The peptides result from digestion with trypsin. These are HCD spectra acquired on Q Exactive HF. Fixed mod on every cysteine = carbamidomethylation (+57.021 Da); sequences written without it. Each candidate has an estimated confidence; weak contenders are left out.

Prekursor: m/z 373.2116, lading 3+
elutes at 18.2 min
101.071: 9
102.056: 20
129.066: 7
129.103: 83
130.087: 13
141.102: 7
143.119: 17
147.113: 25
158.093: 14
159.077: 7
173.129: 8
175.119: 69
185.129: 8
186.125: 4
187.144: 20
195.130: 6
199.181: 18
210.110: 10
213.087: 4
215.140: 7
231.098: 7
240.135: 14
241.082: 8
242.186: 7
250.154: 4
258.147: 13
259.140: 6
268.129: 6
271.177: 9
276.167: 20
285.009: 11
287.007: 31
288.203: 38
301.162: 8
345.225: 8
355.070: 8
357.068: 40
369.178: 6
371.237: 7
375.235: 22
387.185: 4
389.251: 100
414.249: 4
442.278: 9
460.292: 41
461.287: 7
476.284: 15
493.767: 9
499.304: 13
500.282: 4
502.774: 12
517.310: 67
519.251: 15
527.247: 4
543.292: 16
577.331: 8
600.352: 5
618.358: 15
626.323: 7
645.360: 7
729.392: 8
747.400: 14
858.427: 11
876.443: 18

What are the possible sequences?
IKEETGATIR [confident, 99%]

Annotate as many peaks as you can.
389.25 → y3
175.12 → y1
517.31 → y5
460.29 → y4
288.20 → y2
102.06 → imm E
187.14 → internal-TI-CO
876.44 → y8
618.36 → y6
747.40 → y7
240.14 → internal-KE-H2O
158.09 → y1-NH3
499.30 → y5-H2O
258.15 → internal-KE
502.77 → y9(2+)
858.43 → y8-H2O
493.77 → y9-H2O(2+)
442.28 → y4-H2O
101.07 → internal-GA-CO
271.18 → y2-NH3
301.16 → b5(2+)
371.24 → y3-H2O
129.07 → internal-GA
159.08 → internal-TG
231.10 → internal-ET
242.19 → b2
215.14 → internal-TI
195.13 → y3(2+)
369.18 → internal-KEE-H2O
600.35 → y6-H2O
186.13 → y3-H2O(2+)
213.09 → internal-ET-H2O
500.28 → y5-NH3
250.15 → y5-H2O(2+)
387.19 → internal-KEE